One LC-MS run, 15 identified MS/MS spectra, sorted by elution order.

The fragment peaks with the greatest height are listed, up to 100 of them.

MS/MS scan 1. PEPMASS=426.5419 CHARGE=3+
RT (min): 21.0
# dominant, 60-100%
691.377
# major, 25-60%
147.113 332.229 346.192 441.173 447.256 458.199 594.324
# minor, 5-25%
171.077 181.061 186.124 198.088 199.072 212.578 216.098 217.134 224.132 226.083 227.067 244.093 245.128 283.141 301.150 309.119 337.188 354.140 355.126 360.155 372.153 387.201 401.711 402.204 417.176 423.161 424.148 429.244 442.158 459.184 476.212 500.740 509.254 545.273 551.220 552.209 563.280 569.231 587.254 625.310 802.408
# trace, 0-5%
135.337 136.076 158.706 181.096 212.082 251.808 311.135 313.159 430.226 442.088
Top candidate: QDQSQPFDGKK
Assignment confidence: confident, 99%
Could also be: nothing close
Order taken from the database: Q1-D2, G9-K10
Peak labels: 147.113 (y1) | 332.229 (y3) | 447.256 (y4) | 224.132 (y4^2) | 594.324 (y5) | 691.377 (y6) | 346.192 (y6^2) | 244.093 (b2) | 372.153 (b3) | 459.184 (b4) | 429.244 (y4-H2O) | 430.226 (y4-NH3) | 337.188 (y6-H2O^2) | 802.408 (y7-NH3) | 401.711 (y7-NH3^2) | 509.254 (y9-NH3^2) | 226.083 (b2-H2O) | 227.067 (b2-NH3) | 354.140 (b3-H2O) | 355.126 (b3-NH3) | 441.173 (b4-H2O) | 442.158 (b4-NH3) | 569.231 (b5-H2O) | 216.098 (a2) | 186.124 (int(GK)) | 217.134 (int(PF-CO)) | 245.128 (int(PF)) | 301.150 (int(DGK)) | 360.155 (int(PFD)) | 417.176 (int(PFDG)) | 545.273 (int(PFDGK))

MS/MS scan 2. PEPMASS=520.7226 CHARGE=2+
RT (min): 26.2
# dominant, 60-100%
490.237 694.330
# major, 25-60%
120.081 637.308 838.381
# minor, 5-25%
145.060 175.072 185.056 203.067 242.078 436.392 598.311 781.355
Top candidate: DSGSGFGGSGGR
Assignment confidence: fairly confident, 90%
Could also be: nothing close
Order taken from the database: D1-S2, G7-R12
Peak labels: 490.237 (y6) | 637.308 (y7) | 694.330 (y8) | 781.355 (y9) | 838.381 (y10) | 203.067 (b2) | 185.056 (b2-H2O) | 242.078 (b3-H2O) | 175.072 (a2) | 145.060 (int(SG)) | 120.081 (imm(F))

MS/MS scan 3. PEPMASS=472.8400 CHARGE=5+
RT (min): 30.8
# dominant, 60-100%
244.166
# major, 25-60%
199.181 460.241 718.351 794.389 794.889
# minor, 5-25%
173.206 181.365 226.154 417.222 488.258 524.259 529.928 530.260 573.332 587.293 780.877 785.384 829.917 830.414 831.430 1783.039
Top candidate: KPYSHGVEHHTISGGAEITDPK
Assignment confidence: fairly confident, 90%
Could also be: nothing close
Order taken from the database: K1-P2, Y3-G14, T19-D20, P21-K22
Peak labels: 244.166 (y2) | 460.241 (y4) | 573.332 (y5) | 830.414 (y8) | 226.154 (b2) | 794.389 (b15^2) | 529.928 (b15^3) | 829.917 (b16^2) | 785.384 (b15-H2O^2) | 794.889 (b15^2+i)

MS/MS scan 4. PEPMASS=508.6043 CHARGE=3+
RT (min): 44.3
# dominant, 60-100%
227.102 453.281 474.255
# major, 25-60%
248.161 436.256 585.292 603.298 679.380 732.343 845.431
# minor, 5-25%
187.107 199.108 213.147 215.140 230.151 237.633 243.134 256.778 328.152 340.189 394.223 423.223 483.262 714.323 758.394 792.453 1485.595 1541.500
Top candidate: KQPVPELEEPETK
Assignment confidence: confident, 99%
Could also be: nothing close
Order taken from the database: K1-V4, P5-E6, P10-E11, T12-K13
Peak labels: 248.161 (y2) | 474.255 (y4) | 237.633 (y4^2) | 603.298 (y5) | 732.343 (y6) | 845.431 (y7) | 423.223 (y7^2) | 453.281 (b4) | 679.380 (b6) | 340.189 (b6^2) | 792.453 (b7) | 230.151 (y2-H2O) | 585.292 (y5-H2O) | 714.323 (y6-H2O) | 436.256 (b4-NH3) | 199.108 (int(PE-CO)) | 215.140 (int(EL-CO)) | 227.102 (int(PE)) | 243.134 (int(EL)) | 328.152 (int(PET))

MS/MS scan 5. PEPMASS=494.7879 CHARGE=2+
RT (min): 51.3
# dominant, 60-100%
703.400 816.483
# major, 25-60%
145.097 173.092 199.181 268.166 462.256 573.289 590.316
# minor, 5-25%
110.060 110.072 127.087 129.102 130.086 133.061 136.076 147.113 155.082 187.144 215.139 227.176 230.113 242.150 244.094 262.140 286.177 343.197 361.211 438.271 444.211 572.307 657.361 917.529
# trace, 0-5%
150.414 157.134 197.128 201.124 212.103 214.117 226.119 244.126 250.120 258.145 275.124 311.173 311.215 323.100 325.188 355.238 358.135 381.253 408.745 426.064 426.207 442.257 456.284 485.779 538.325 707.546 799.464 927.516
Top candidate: ATLIQTVDK
Assignment confidence: confident, 99%
Could also be: nothing close
Order taken from the database: none
Peak labels: 147.113 (y1) | 262.140 (y2) | 361.211 (y3) | 462.256 (y4) | 590.316 (y5) | 703.400 (y6) | 816.483 (y7) | 408.745 (y7^2) | 917.529 (y8) | 173.092 (b2) | 286.177 (b3) | 129.102 (y1-H2O) | 130.086 (y1-NH3) | 343.197 (y3-H2O) | 572.307 (y5-H2O) | 573.289 (y5-NH3) | 799.464 (y7-NH3) | 155.082 (b2-H2O) | 268.166 (b3-H2O) | 381.253 (b4-H2O) | 145.097 (a2) | 485.779 (prec-H2O^2) | 187.144 (int(TL-CO)) | 197.128 (int(TL-H2O)) | 199.181 (int(LI-CO)) | 201.124 (int(TV)) | 212.103 (int(QT-H2O)) | 215.139 (int(TL)) | 227.176 (int(LI)) | 230.113 (int(QT)) | 242.150 (int(IQ)) | 355.238 (int(LIQ)) | 444.211 (int(QTVD)) | 456.284 (int(TLIQ))

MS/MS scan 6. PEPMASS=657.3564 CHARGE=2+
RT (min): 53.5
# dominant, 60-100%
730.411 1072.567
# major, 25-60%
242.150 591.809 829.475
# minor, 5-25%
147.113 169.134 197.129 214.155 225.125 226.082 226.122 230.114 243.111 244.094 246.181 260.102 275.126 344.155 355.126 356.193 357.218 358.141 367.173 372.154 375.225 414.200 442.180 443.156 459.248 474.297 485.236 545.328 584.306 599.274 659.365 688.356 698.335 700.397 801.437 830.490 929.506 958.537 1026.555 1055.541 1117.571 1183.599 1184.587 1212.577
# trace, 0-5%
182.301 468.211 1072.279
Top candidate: IQNEVANAVEVK
Assignment confidence: confident, 99%
Could also be: nothing close
Order taken from the database: I1-Q2, A6-N7
Peak labels: 147.113 (y1) | 246.181 (y2) | 375.225 (y3) | 474.297 (y4) | 545.328 (y5) | 730.411 (y7) | 829.475 (y8) | 1072.567 (y10) | 242.150 (b2) | 356.193 (b3) | 485.236 (b4) | 584.306 (b5) | 357.218 (y3-H2O) | 1055.541 (y10-NH3) | 1183.599 (y11-NH3) | 591.809 (y11-H2O^2) | 225.125 (b2-NH3) | 468.211 (b4-NH3) | 214.155 (a2) | 226.082 (int(NE-H2O)) | 243.111 (int(QN)) | 244.094 (int(NE)) | 372.154 (int(QNE)) | 414.200 (int(NEVA))

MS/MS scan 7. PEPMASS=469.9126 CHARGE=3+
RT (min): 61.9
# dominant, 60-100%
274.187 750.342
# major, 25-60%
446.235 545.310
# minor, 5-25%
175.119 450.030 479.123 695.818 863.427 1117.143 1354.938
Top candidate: LRDSYDIVGDVR
Assignment confidence: fairly confident, 90%
Could also be: nothing close
Order taken from the database: L1-D6, G9-D10
Peak labels: 175.119 (y1) | 274.187 (y2) | 446.235 (y4) | 545.310 (y5) | 750.342 (b6) | 863.427 (b7)

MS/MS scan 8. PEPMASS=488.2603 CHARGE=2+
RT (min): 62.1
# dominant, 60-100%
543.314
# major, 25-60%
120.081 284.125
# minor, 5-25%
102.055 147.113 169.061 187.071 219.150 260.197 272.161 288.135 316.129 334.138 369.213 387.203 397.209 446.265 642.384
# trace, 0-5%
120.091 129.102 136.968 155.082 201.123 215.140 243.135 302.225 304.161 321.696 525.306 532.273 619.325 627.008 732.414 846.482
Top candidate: EGFVPGEIK
Assignment confidence: confident, 99%
Could also be: nothing close
Order taken from the database: G6-E7
Peak labels: 147.113 (y1) | 260.197 (y2) | 446.265 (y4) | 543.314 (y5) | 272.161 (y5^2) | 642.384 (y6) | 321.696 (y6^2) | 846.482 (y8) | 187.071 (b2) | 334.138 (b3) | 129.102 (y1-H2O) | 525.306 (y5-H2O) | 169.061 (b2-H2O) | 316.129 (b3-H2O) | 102.055 (a1) | 155.082 (int(PG)) | 215.140 (int(EI-CO)) | 243.135 (int(EI)) | 284.125 (int(PGE)) | 397.209 (int(PGEI)) | 120.081 (imm(F))

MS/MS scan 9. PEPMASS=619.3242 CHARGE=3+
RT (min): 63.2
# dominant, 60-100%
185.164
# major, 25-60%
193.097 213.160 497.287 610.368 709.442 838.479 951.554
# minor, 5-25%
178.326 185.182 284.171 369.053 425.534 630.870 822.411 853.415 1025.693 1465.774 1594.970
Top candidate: LVESNSM(ox)QLEVIVNHK
Assignment confidence: fairly confident, 90%
Could also be: nothing close
Order taken from the database: L1-V2, E3-Q8, V13-N14, H15-K16
Peak labels: 284.171 (y2) | 497.287 (y4) | 610.368 (y5) | 709.442 (y6) | 838.479 (y7) | 951.554 (y8) | 822.411 (y14^2) | 213.160 (b2) | 185.164 (a2)

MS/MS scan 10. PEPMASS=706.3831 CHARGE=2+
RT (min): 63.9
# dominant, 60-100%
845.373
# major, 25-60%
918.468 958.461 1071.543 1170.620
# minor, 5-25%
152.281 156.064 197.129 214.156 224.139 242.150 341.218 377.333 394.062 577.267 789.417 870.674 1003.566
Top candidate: QIVIIPNNESER
Assignment confidence: fairly confident, 90%
Could also be: nothing close
Order taken from the database: Q1-I2, P6-R12
Peak labels: 845.373 (y7) | 958.461 (y8) | 1071.543 (y9) | 1170.620 (y10) | 242.150 (b2) | 341.218 (b3) | 224.139 (b2-H2O) | 1003.566 (b9-H2O) | 214.156 (a2)

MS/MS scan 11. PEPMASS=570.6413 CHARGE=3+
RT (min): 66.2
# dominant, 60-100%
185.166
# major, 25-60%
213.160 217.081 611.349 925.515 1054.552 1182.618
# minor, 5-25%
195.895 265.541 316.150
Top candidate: IVTDVQENSLDVHLK
Assignment confidence: fairly confident, 90%
Could also be: nothing close
Order taken from the database: I1-V2, T3-V5, N8-L10, D11-K15
Peak labels: 611.349 (y5) | 925.515 (y8) | 1054.552 (y9) | 1182.618 (y10) | 213.160 (b2) | 185.166 (a2) | 217.081 (int(TD)) | 316.150 (int(VTD))

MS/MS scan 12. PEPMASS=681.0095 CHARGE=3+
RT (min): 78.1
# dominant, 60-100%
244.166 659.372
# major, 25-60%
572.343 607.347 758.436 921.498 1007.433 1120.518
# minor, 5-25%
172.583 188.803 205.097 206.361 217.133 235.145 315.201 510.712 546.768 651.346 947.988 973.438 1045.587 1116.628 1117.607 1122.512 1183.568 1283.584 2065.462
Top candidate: FGSEVDKDELYVSSGLAPK
Assignment confidence: fairly confident, 90%
Could also be: nothing close
Order taken from the database: F1-G2, S3-E9, S14-L16, P18-K19
Peak labels: 244.166 (y2) | 315.201 (y3) | 572.343 (y6) | 659.372 (y7) | 758.436 (y8) | 921.498 (y9) | 205.097 (b2) | 1007.433 (b9) | 1120.518 (b10) | 1283.584 (b11)

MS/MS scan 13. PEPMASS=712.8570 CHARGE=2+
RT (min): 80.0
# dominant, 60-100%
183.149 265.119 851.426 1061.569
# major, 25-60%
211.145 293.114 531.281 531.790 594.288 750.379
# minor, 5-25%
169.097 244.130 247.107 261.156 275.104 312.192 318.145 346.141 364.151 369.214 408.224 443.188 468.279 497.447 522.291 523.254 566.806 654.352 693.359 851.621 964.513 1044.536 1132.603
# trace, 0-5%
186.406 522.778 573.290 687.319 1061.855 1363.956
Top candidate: EYAPITGVADFNK
Assignment confidence: confident, 99%
Could also be: nothing close
Order taken from the database: E1-Y2, N12-K13
Peak labels: 261.156 (y2) | 408.224 (y3) | 523.254 (y4) | 594.288 (y5) | 693.359 (y6) | 750.379 (y7) | 851.426 (y8) | 964.513 (y9) | 1061.569 (y10) | 531.281 (y10^2) | 1132.603 (y11) | 566.806 (y11^2) | 293.114 (b2) | 364.151 (b3) | 244.130 (y2-NH3) | 1044.536 (y10-NH3) | 522.778 (y10-NH3^2) | 275.104 (b2-H2O) | 346.141 (b3-H2O) | 265.119 (a2) | 169.097 (int(AP)) | 183.149 (int(PI-CO)) | 211.145 (int(PI)) | 312.192 (int(PIT)) | 369.214 (int(PITG)) | 468.279 (int(PITGV))

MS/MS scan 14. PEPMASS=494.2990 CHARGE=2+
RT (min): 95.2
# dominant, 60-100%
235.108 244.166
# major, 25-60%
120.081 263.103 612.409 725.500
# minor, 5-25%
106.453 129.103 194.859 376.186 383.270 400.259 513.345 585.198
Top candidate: DFIVLGVPK
Assignment confidence: confident, 99%
Could also be: nothing close
Order taken from the database: D1-F2, G6-V7, P8-K9
Peak labels: 244.166 (y2) | 400.259 (y4) | 513.345 (y5) | 612.409 (y6) | 725.500 (y7) | 263.103 (b2) | 376.186 (b3) | 129.103 (y1-H2O) | 235.108 (a2) | 120.081 (imm(F))

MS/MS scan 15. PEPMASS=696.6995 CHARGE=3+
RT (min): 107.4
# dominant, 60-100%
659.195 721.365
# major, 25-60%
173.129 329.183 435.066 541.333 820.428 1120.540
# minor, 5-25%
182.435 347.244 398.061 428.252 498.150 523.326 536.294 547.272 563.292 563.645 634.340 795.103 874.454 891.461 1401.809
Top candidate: SLQVLINAEGGDAVSAWTTR
Assignment confidence: fairly confident, 90%
Could also be: nothing close
Order taken from the database: S1-Q3, I6-E9, G10-D12, W17-R20
Peak labels: 563.292 (y4) | 634.340 (y5) | 721.365 (y6) | 820.428 (y7) | 891.461 (y8) | 1120.540 (y11) | 329.183 (b3) | 428.252 (b4) | 541.333 (b5) | 874.454 (y8-NH3) | 523.326 (b5-H2O) | 173.129 (a2)

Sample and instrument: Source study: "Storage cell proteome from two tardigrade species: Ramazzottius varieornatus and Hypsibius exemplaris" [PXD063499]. Species listed for the study: Ramazzottius varieornatus and Hypsibius exemplaris. Storage cells from 100 starved adults per replicate isolated in HBSS, filtered (35 µm), processed with iST kit (lysis, trypsin digestion); nanoLC C18 120 min gradient, Orbitrap Exploris 480 with FAIMS (CV -45/-60), DDA HCD. Recorded for this sample: material: storage cells; treatment: starved 48 h. Peptides were produced with trypsin as the protease. The spectra come from Orbitrap Exploris 480, and fragmentation was by HCD.